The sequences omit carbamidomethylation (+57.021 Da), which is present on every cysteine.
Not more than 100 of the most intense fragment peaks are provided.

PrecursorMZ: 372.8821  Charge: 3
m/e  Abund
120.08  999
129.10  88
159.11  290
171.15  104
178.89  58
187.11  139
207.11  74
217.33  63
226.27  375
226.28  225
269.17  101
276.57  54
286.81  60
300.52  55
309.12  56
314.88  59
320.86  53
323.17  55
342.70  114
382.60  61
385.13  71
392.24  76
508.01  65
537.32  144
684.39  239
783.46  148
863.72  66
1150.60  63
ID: FSVVFHRPK (prob. 0.90)
Error: +0.4 ppm | From protein: Large ribosomal subunit protein uL23c (CHLRE_06g282500v5, A8J239) | Protein positions: 33-41 | Precursor neutral mass: 1115.624 Da | Residues whose order the peaks leave open: F1-V3, H6-K9
Peak labels:
537.32: y4
269.17: y4^2+
684.39: y5
342.70: y5^2+
783.46: y6
392.24: y6^2+
129.10: y1-H2O
207.11: a2
159.11: SV-CO internal
187.11: SV internal
120.08: immonium F

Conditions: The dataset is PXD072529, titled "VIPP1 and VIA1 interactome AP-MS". Species listed for the study: Synechocystis sp. PCC 6803 and Chlamydomonas reinhardtii. The sample: extract: co-immunoprecipitation eluate, in-gel trypsin digest. Digestion: trypsin. Note that fragmentation was by HCD.